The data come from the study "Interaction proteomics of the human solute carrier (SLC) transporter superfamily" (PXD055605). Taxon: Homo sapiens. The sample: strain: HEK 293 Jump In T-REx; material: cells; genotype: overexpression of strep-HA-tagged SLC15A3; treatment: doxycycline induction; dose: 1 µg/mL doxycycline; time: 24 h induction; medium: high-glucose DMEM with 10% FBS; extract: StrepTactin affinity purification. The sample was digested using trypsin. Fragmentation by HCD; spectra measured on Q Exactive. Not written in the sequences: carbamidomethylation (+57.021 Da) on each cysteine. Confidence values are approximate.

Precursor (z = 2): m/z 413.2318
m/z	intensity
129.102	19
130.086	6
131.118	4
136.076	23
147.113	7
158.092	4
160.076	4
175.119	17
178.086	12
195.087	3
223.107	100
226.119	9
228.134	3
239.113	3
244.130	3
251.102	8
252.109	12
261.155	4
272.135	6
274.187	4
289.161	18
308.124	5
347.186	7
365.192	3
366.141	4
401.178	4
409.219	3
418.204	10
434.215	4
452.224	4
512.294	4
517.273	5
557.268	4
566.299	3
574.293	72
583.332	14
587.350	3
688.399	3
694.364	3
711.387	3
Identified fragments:
y1-H2O: 129.102
b2: 252.109
y1: 147.113
b3-H2O: 347.186
y1-NH3: 130.086
y2: 261.155
b4-H2O: 434.215
b4: 452.224
y2-NH3: 244.130
b3: 365.192
y6: 688.399
Peptide matches:
#1 HNLSLNK (fairly high, 90%)
Elemental formula: C35H60N12O11; Precursor error: -1.7 ppm; Explained intensity: 17%; Precursor neutral mass: 824.449 Da; Residues whose order the peaks leave open: none